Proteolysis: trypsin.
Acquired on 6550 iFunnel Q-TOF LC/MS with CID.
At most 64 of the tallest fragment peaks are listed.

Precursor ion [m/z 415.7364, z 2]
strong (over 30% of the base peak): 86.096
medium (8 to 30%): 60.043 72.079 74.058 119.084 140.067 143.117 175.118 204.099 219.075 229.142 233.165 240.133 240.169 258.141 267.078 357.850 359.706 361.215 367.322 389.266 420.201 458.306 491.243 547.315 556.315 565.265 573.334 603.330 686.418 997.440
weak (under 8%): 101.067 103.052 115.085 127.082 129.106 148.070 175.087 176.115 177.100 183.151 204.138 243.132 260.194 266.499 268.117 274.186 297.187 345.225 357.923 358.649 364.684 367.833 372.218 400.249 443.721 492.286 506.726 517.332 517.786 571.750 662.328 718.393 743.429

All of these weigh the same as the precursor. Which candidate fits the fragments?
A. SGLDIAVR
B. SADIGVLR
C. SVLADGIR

The answer is SGLDIAVR, option A. Matched ions (b and y): 9 for A, 3 for B and 4 for C.

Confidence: strong
Peak assignments: 60.043 (imm. S), 72.079 (imm. V), 86.096 (imm. L/I), 175.118 (y1), 240.133 (b3-H2O), 258.141 (b3), 274.186 (y2), 345.225 (y3), 372.218 (y7^2), 458.306 (y4), 556.315 (y5-NH3), 573.334 (y5), 686.418 (y6), 743.429 (y7)